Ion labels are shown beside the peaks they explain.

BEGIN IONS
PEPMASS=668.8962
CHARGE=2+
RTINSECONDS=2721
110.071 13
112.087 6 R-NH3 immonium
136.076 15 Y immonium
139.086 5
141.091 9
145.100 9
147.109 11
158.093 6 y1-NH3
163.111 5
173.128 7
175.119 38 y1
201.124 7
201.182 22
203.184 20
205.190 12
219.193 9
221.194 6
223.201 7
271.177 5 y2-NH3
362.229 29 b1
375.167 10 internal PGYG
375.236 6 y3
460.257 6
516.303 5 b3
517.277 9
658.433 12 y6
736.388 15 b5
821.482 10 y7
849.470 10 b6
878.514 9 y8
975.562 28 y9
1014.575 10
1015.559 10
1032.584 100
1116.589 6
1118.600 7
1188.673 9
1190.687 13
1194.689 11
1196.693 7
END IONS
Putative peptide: (itraq8)-GPGYGILSIR (confident, 99%)
PTMs: an iTRAQ 8-plex tag on the N-terminus; Chemical formula: C54[13C]7H101N16[15N]O16; Matched intensity: 38%; Observed mass: 1335.778 Da

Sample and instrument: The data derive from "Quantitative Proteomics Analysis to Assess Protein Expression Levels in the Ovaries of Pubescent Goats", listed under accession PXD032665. The sample was taken from Capra hircus. Cleavage enzyme: trypsin. The instrument was Q Exactive HF.